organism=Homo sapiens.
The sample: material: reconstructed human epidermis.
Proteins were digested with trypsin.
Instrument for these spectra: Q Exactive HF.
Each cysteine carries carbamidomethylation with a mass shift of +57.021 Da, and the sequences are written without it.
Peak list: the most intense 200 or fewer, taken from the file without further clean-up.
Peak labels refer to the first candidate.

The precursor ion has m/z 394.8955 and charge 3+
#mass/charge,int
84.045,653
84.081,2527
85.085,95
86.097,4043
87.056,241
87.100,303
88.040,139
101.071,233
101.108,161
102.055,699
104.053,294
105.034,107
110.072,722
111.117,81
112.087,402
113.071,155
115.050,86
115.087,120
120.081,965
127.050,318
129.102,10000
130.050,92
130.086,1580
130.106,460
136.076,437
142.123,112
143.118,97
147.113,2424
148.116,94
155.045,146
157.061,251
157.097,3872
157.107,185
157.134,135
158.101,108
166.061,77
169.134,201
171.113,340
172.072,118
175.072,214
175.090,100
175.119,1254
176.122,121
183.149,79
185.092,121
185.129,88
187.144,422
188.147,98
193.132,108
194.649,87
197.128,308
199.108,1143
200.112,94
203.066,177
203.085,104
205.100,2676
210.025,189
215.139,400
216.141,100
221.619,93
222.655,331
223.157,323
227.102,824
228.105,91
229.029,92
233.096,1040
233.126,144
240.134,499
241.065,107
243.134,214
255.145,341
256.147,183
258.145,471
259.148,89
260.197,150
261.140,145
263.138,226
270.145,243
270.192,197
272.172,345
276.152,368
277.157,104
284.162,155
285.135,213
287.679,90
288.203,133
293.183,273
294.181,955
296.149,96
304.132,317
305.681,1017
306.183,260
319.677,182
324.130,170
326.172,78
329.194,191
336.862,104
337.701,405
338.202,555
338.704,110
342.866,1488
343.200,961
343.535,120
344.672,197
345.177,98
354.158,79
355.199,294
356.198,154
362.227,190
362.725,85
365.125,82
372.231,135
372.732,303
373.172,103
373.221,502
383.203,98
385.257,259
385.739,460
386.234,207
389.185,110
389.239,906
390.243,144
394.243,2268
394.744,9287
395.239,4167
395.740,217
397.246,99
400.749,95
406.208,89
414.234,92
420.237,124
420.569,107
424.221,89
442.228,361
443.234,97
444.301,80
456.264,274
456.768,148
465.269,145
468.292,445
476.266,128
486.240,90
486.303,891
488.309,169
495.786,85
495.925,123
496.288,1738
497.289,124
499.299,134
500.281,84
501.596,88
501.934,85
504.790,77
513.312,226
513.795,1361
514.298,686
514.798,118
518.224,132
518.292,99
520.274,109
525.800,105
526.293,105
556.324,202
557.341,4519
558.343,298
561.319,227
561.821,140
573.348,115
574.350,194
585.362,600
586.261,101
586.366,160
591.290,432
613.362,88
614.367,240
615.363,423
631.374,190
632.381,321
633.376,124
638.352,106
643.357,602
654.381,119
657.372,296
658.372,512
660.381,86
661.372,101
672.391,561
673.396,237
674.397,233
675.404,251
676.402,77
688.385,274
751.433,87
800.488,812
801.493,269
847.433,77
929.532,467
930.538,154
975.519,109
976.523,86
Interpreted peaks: imm. E-H2O = 84.045; imm. K-NH3 = 84.081; imm. K-NH3+i = 85.085; imm. L/I = 86.097; imm. L/I+i = 87.100; imm. K = 101.108; imm. E = 102.055; a2 = 129.102; y1-NH3 = 130.086; a2+i = 130.106; y1 = 147.113; y1+i = 148.116; b2 = 157.097; b2+i = 158.101; int(VP-CO) = 169.134; int(SP) = 185.092; int(VP) = 197.128; int(PE-CO) = 199.108; int(PE-CO)+i = 200.112; int(LE-CO) = 215.139; int(LE-CO)+i = 216.141; int(PE) = 227.102; int(PE)+i = 228.105; int(LE) = 243.134; y2-H2O = 258.145; y2-H2O+i = 259.148; y2 = 276.152; y2+i = 277.157; int(SPV) = 284.162; y5²⁺ = 293.183; int(VPE) = 326.172; y9³⁺ = 342.866; y9³⁺+i = 343.200; y9³⁺+2i = 343.535; int(EKS) = 345.177; int(PEK) = 355.199; y3 = 389.239; y3+i = 390.243; int(SPVL) = 397.246; y7²⁺ = 400.749; int(PEKS) = 442.228; int(PEKS)+i = 443.234; y8-H2O²⁺ = 456.264; y8-H2O²⁺+i = 456.768; y8²⁺ = 465.269; y4 = 488.309; y9-H2O²⁺ = 504.790; y9²⁺ = 513.795; y9²⁺+i = 514.298; y9²⁺+2i = 514.798; y5 = 585.362; y5+i = 586.366; int(PEKSPV) = 638.352; y6-H2O = 654.381; y6 = 672.391; y6+i = 673.396; y7 = 800.488; y7+i = 801.493; y8 = 929.532; y8+i = 930.538
Hits:
1. GVPEKSPVLEK (firm, 99%)
Mods: none | Calculated mass: 1181.6656 Da | Error: -0.8 ppm | Share of listed intensity explained: 44% | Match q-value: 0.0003 | From protein: Ladinin-1 (LAD1, O00515) | Location: 172-182 | Organism: Homo sapiens | Order not fixed by the main ion series: G1-V2